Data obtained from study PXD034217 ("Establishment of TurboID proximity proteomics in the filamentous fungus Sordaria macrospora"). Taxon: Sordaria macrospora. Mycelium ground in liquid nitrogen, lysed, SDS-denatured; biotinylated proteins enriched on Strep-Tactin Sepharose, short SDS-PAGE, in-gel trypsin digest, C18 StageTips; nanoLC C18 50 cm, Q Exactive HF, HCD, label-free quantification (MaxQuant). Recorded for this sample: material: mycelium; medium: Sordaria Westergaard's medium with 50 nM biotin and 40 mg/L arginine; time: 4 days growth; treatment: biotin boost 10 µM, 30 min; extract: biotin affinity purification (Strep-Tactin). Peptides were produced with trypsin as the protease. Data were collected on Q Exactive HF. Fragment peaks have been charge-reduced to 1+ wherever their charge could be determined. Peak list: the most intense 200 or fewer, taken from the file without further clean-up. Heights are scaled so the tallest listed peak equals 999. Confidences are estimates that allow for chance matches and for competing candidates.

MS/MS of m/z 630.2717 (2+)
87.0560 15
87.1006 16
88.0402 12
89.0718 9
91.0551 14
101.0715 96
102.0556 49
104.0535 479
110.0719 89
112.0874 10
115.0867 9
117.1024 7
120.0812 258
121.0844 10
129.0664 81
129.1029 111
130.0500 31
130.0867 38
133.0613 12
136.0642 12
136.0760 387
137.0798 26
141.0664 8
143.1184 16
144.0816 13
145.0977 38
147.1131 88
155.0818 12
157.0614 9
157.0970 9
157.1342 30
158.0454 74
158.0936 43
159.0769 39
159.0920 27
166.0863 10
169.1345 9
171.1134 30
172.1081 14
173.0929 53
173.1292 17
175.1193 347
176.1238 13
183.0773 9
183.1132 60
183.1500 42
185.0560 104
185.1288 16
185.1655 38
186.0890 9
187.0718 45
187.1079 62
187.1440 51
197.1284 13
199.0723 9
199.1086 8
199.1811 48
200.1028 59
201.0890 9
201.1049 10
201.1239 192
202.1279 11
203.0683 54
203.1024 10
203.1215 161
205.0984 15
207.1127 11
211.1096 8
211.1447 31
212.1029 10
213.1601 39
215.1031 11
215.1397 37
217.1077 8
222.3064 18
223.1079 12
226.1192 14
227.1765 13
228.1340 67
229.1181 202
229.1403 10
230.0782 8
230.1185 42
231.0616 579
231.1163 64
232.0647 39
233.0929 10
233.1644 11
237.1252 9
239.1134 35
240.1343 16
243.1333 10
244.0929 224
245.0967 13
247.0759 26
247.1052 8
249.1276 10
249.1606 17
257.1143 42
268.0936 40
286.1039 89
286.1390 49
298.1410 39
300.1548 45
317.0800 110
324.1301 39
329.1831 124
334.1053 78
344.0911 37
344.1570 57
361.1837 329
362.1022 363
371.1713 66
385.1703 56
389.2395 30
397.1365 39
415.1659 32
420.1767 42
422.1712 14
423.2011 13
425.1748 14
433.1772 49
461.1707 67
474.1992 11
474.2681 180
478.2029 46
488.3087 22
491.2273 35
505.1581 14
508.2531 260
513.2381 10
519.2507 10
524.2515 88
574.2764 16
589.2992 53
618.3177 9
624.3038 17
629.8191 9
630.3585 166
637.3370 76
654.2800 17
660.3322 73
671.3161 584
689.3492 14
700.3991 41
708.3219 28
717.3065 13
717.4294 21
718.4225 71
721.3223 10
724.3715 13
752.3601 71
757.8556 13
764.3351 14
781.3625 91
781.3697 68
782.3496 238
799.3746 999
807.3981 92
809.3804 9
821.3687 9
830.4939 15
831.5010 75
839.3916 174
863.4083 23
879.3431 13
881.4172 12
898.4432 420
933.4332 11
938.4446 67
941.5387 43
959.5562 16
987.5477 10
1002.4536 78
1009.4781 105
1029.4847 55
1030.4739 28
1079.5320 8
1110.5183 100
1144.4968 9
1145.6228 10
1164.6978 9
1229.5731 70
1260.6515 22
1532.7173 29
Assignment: N[Deamidated]DMVQYFGER
ID confidence: 98%
PTMs: deamidation on N1
Calculated mass: 1258.5288 Da
Mass error: +0.0 ppm
Intensity explained: 54%
Bonds covered: 7 of 9
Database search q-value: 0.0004
Protein: 5-methyltetrahydropteroyltriglutamate--homocysteine S-methyltransferase (SMACR_05345, A0A8S8ZWH3)
Order taken from the database: N1-D2, G8-E9
Interpreted peaks:
m/z 799.3746: y6
m/z 671.3161: y5
m/z 231.0616: b2
m/z 104.0535: imm M
m/z 898.4432: y7
m/z 136.0760: imm Y
m/z 362.1022: b3
m/z 175.1193: y1
m/z 361.1837: y3
m/z 508.2531: y4
m/z 120.0812: imm F
m/z 782.3496: y6-NH3
m/z 203.1215: int. MV-CO
m/z 101.0715: imm Q
m/z 781.3625: y6-H2O
m/z 334.1053: a3
m/z 228.1340: int. VQ
m/z 461.1707: b4
m/z 231.1163: int. MV
m/z 344.1570: y3-NH3
m/z 1029.4847: y8
m/z 203.0683: a2
m/z 102.0556: imm E
m/z 433.1772: a4
m/z 187.0718: int. GE
m/z 158.0936: y1-NH3
m/z 159.0769: int. GE-CO
m/z 232.0647: b2 M+1
m/z 344.0911: b3-H2O
m/z 491.2273: y4-NH3
m/z 247.0759: int. DM
m/z 137.0798: imm Y M+1
m/z 205.0984: int. FG
m/z 176.1238: y1 M+1
m/z 881.4172: y7-NH3
m/z 88.0402: a1
m/z 474.1992: int. DMVQ
m/z 121.0844: imm F M+1
m/z 112.0874: imm R-NH3